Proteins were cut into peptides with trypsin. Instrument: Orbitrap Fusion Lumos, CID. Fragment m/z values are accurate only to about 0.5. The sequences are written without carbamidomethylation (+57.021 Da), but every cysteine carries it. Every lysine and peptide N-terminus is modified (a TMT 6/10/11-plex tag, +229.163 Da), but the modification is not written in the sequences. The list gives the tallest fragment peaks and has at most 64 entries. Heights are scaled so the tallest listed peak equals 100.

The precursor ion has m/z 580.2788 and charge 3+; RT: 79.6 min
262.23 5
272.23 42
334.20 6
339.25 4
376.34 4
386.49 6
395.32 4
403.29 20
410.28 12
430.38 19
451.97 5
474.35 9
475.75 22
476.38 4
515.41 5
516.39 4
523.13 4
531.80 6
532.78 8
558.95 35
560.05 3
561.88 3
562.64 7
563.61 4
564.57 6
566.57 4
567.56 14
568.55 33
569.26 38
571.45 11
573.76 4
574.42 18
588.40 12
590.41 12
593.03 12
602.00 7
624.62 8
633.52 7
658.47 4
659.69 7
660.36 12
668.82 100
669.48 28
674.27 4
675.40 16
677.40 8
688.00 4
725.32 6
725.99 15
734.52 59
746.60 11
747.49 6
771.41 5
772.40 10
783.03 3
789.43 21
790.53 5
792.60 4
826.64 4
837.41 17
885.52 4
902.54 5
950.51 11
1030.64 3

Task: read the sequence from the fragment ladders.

The precursor at m/z 580.2788 with charge 3+ has a neutral mass of 1737.815 Da.

Take water plus a proton (19.018) as the start and read the y series from the C-terminus:
y2 272.23: +253.21 = a gap that may be P + R (this step gives no order)
y3 403.29: +131.06 = M
y4 474.35: +71.06 = A
y5 588.40: +114.05 = N
y6 675.40: +87.00 = S
y7 789.43: +114.03 = N
y8 902.54: +113.11 = L/I
Subtracting the last y ion from MH+: 836.28 = a gap, left open

For the b series, read from the N-terminus and start from a proton (1.007):
b ion 590.41: +589.40 = a gap, left open
b ion 677.40: +86.99 = S
b ion 837.41: +160.01 = C(+57.02)
b ion 950.51: +113.10 = L/I

Sequence with mass gaps: [589.40 Da]SCLNSNAM[253.21 Da]. I and L are not distinguished.

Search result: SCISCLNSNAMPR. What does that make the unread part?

- [TMT6plex]-SC[Carbamidomethyl]I: calculated 589.310, observed 589.40
- PR: calculated 253.154, observed 253.21
Total: 1737.816 Da calculated, 1737.815 Da from the precursor.

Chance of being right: 99%
Assignments:
  272.23 y(2)
  395.32 y(7)^2+
  403.29 y(3)
  451.97 y(8)^2+
  474.35 y(4)
  475.75 b(6)^2+
  531.80 y(9)^2+
  532.78 b(7)^2+
  567.56 b(8)-H2O^2+
  574.42 precursor-H2O^3+
  588.40 y(5)
  590.41 b(3)
  624.62 b(9)-H2O^2+
  633.52 b(9)^2+
  668.82 b(10)^2+
  675.40 y(6)
  677.40 b(4)
  734.52 b(11)^2+
  771.41 y(7)-H2O
  772.40 y(7)-NH3
  783.03 b(12)^2+
  789.43 y(7)
  790.53 y(7) 13C
  837.41 b(5)
  885.52 y(8)-NH3
  902.54 y(8)
  950.51 b(6)